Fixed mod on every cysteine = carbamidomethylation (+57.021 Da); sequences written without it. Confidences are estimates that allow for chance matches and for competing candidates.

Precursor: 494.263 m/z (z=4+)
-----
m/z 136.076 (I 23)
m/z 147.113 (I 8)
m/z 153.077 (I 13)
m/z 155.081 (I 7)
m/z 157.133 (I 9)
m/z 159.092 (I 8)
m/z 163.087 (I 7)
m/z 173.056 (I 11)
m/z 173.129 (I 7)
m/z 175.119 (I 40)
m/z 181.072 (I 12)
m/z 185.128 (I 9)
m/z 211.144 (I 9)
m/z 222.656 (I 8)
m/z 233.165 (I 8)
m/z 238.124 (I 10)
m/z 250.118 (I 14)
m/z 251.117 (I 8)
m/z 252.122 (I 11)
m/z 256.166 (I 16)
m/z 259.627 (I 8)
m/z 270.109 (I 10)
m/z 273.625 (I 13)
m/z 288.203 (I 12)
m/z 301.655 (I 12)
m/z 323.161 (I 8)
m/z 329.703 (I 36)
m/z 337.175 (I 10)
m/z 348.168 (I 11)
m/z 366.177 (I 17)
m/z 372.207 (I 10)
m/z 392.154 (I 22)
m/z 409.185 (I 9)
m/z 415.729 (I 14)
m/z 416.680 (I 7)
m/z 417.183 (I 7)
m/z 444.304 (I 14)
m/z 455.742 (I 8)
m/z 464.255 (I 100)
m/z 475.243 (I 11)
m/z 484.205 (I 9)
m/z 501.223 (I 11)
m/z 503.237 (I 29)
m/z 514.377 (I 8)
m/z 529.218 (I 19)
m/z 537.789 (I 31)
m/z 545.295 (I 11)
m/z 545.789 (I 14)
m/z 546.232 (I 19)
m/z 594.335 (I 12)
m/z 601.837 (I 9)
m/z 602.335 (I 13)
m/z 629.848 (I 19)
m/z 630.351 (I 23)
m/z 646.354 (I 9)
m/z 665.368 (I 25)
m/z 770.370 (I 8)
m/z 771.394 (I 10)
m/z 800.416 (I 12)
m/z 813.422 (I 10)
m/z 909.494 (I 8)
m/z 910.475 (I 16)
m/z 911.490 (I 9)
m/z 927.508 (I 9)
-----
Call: [Carbamyl]-HLDHVAALFPGDVDRLR, probability 99%
PTMs: carbamylation on the N-terminus; Monoisotopic mass: 1973.0231 Da; Matched intensity: 58%; Source protein: Glycogen phosphorylase, brain form (PYGB, P11216); Location: 411-427; Protein's organism: Homo sapiens; Order not fixed by the main ion series: L2-D3, G11-D12, V13-D14
Fragment ions: {"y1": 175.119, "y2": 288.203, "y3": 444.304, "y3²⁺": 222.656, "y5²⁺": 329.703, "y7²⁺": 415.729, "y8": 927.508, "y8²⁺": 464.255, "y9²⁺": 537.789, "y10²⁺": 594.335, "y11²⁺": 629.848, "y12²⁺": 665.368, "b1": 181.072, "b3": 409.185, "b4²⁺": 273.625, "b5²⁺": 323.161, "y7-NH3": 813.422, "y8-H2O": 909.494, "y8-NH3": 910.475, "y8-NH3²⁺": 455.742, "a1": 153.077, "int. PG": 155.081, "int. AL-CO": 157.133, "int. GD": 173.056, "int. AL": 185.128, "int. AAL": 256.166, "int. PGD": 270.109, "int. LDH": 366.177, "int. PGDVD": 484.205, "y11²⁺ isotope": 630.351}

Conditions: Sample from Homo sapiens. Experimental condition: material: lung tissue; clinical group: lung squamous cell carcinoma tumor; method: label-free LC-MS/MS, Q Exactive, basic reversed-phase fractionation; fraction: bRPLC fraction 07. Cleaved with trypsin. Method used for fragmentation: HCD.